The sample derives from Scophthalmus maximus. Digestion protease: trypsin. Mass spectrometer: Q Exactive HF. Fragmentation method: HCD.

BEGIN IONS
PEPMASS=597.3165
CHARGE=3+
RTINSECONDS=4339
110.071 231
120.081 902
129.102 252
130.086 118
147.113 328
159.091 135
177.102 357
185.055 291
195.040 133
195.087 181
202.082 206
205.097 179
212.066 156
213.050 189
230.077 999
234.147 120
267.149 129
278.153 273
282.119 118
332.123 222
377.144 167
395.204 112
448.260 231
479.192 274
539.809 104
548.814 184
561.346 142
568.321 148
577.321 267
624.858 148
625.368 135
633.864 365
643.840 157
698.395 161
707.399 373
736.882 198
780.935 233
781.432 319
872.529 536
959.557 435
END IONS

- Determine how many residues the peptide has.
  16 residues long.

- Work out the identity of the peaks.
  b2 = 230.077; F immonium = 120.081; y8 = 872.529; y9 = 959.557; y13 2+ = 707.399; y12 2+ = 633.864; y1 = 147.113; y14 2+ isotope = 781.432; y2 = 278.153; y11 2+ = 577.321; y1-H2O = 129.102; y14 2+ = 780.935; H immonium = 110.071; y4 = 448.260; a2 = 202.082; b2-NH3 = 213.050; y10 2+ = 548.814; internal-GH = 195.087; b3 = 377.144; y13-H2O 2+ = 698.395; b2-H2O = 212.066; y11-H2O 2+ = 568.321; y12-H2O 2+ = 624.858; y5 = 561.346; internal-GHS = 282.119; y1-NH3 = 130.086; internal-LGHS = 395.204; y10-H2O 2+ = 539.809

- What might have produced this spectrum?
  1. DNFFLGHSPTLLGIMK (0.99)